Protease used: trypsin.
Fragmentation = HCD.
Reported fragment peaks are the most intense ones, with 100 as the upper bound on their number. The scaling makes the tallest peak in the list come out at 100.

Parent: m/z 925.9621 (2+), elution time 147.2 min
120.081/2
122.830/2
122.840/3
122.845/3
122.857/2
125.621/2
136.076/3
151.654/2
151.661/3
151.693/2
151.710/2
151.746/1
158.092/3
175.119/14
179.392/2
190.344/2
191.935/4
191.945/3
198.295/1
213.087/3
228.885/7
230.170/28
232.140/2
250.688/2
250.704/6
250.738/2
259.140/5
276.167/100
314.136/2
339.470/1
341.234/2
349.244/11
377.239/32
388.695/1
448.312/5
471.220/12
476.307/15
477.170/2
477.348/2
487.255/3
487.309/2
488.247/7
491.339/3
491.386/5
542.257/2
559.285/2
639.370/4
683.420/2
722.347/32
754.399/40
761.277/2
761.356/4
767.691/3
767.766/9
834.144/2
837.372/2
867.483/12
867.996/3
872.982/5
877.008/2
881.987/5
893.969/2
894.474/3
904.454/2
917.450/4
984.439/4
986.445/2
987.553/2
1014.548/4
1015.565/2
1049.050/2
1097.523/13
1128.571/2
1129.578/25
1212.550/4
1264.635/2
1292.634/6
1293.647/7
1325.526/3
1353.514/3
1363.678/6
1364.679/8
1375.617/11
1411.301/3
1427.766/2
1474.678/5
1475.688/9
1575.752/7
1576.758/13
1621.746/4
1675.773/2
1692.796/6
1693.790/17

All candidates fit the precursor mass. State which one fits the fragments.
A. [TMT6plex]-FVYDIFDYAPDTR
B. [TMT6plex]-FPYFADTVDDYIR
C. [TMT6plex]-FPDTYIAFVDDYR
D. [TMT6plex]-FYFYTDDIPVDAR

Answer: A ([TMT6plex]-FVYDIFDYAPDTR). Matched b and y ions stand at 21 for A, 3 for B, 3 for C and 3 for D.

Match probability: 99%
Annotated peaks:
175.119	y1
276.167	y2
488.247	y4
559.285	y5
722.347	y6
837.372	y7
984.439	y8
1097.523	y9
1212.550	y10
1375.617	y11
1474.678	y12
377.239	b1
476.307	b2
639.370	b3
754.399	b4
867.483	b5
1014.548	b6
1129.578	b7
1292.634	b8
1363.678	b9
1575.752	b11
158.092	y1-NH3
259.140	y2-NH3
471.220	y4-NH3
542.257	y5-NH3
349.244	a1
448.312	a2
917.450	p-NH3^2+
213.087	internal PD
314.136	internal PDT
120.081	imm. F
136.076	imm. Y
230.170	whole tag
1293.647	b8 M+1
1364.679	b9 M+1